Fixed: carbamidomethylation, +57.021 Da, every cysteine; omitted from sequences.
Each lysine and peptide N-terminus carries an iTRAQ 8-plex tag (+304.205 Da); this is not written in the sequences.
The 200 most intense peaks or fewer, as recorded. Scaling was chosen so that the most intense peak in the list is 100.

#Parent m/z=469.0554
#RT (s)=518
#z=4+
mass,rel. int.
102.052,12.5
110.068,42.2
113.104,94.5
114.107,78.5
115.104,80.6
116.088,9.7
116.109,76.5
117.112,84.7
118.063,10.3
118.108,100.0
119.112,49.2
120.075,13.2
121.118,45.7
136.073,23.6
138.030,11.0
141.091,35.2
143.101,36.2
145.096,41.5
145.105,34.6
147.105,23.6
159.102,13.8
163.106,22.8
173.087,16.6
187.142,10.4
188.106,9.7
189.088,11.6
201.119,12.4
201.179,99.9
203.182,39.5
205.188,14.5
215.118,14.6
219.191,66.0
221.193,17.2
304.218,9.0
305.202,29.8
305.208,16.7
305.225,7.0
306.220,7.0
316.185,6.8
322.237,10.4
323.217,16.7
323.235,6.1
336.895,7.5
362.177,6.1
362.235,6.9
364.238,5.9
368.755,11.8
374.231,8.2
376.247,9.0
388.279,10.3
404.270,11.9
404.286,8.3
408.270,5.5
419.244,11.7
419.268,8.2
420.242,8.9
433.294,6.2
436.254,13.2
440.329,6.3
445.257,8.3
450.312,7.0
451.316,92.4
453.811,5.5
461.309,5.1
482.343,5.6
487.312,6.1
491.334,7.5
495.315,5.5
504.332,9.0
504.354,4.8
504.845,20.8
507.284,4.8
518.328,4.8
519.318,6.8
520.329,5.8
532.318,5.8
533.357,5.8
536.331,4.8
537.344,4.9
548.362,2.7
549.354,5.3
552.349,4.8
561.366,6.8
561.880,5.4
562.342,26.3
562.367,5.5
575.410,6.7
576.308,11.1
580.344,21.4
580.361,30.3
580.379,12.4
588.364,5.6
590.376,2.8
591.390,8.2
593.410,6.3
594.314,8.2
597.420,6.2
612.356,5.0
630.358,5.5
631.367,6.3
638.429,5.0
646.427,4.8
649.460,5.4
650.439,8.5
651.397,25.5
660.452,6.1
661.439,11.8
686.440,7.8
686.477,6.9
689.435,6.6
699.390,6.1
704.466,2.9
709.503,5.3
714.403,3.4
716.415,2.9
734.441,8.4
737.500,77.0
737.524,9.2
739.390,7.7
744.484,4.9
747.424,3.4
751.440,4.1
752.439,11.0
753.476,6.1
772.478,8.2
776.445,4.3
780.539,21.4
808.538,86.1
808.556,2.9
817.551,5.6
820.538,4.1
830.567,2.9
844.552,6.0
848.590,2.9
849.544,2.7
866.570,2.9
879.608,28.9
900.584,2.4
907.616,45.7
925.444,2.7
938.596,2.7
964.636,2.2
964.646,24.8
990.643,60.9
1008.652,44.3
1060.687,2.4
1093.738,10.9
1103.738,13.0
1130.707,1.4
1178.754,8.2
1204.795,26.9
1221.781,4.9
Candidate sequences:
1. KAVTITAEK (confidence 99%)
Modified residues: only the fixed ones; Chemical formula: C63[13C]21H149N20[15N]3O23; Monoisotopic mass: 1872.1812 Da; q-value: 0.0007; Stretches of unproven order: none
Labelled peaks:
m/z 451.32: y1
m/z 580.36: y2
m/z 651.40: y3
m/z 752.44: y4
m/z 737.52: b1
m/z 808.54: b2
m/z 907.62: b3
m/z 1008.65: b4
m/z 504.85: b4(2+)
m/z 562.34: y2-18
m/z 734.44: y4-18
m/z 990.64: b4-18
m/z 1103.74: b5-18
m/z 1204.80: b6-18
m/z 709.50: a1
m/z 780.54: a2
m/z 879.61: a3
m/z 316.19: int(TIT)
m/z 113.10: tag reporter
m/z 114.11: tag reporter
m/z 115.10: tag reporter
m/z 116.11: tag reporter
m/z 117.11: tag reporter
m/z 118.11: tag reporter
m/z 119.11: tag reporter
m/z 121.12: tag reporter

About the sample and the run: The sample analysed here came from Arachis hypogaea. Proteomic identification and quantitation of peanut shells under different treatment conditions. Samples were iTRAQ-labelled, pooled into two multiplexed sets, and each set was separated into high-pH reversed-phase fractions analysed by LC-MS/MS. Enzyme: trypsin. Instrument of acquisition: TripleTOF 5600.